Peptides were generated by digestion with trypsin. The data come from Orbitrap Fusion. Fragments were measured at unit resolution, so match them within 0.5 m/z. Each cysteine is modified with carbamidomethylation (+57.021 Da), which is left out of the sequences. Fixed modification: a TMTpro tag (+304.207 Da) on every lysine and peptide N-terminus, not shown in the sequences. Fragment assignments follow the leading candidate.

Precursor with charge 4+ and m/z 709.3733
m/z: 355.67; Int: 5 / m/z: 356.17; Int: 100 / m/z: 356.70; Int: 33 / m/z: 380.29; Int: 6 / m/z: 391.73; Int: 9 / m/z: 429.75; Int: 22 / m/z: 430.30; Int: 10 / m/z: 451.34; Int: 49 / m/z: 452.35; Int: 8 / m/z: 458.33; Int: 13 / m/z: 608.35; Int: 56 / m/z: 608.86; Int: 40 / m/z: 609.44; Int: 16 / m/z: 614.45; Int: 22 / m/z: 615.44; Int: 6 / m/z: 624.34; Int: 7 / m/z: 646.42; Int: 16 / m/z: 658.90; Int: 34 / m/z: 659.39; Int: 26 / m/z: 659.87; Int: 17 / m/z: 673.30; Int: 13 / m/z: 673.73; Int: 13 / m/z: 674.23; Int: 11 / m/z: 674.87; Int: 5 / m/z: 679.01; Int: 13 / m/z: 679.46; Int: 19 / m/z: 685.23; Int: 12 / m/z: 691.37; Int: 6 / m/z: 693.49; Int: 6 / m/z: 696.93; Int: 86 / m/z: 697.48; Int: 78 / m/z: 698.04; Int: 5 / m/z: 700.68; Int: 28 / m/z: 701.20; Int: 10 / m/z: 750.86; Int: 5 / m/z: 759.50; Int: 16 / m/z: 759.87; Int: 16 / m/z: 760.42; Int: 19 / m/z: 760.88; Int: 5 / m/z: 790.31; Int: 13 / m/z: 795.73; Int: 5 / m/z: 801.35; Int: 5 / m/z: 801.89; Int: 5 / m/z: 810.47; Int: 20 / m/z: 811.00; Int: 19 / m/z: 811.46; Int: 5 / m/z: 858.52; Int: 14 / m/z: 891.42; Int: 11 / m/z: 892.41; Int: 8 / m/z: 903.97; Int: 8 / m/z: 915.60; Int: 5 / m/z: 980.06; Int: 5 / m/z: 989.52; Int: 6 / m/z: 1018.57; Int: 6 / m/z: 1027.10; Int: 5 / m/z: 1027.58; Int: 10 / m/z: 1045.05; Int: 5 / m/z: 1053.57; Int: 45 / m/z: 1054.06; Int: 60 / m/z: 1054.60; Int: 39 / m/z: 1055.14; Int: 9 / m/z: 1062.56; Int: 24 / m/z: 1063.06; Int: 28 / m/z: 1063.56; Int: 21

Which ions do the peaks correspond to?
451.34 y1, 614.45 y2, 356.17 y3++, 391.73 y4++, 759.87 y11++, 810.47 y12++, 646.42 b4, 759.50 b5, 858.52 b6, 915.60 b7, 658.90 b10++, 1027.10 b17++, 1062.56 b18++, 693.49 y3-H2O, 980.06 y15-H2O++, 1053.57 b18-H2O++, 452.35 y1 M+1, 615.44 y2 M+1

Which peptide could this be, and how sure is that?
GQGVLVGNWTGDYQDGTAPYK
Probability: 0.99

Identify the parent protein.
Protein-glutamine gamma-glutamyltransferase 4 (TGM4, A0A5F8AHV0), residues 225 to 245 (not unique: other genes encoding it, 1).

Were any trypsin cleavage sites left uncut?
No site was missed.

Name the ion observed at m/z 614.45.
The m/z 614.45 peak is y2, meaning the last 2 residues (YK), charge 1+.

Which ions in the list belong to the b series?
b4, b5, b6, b7, b10, b17 and b18.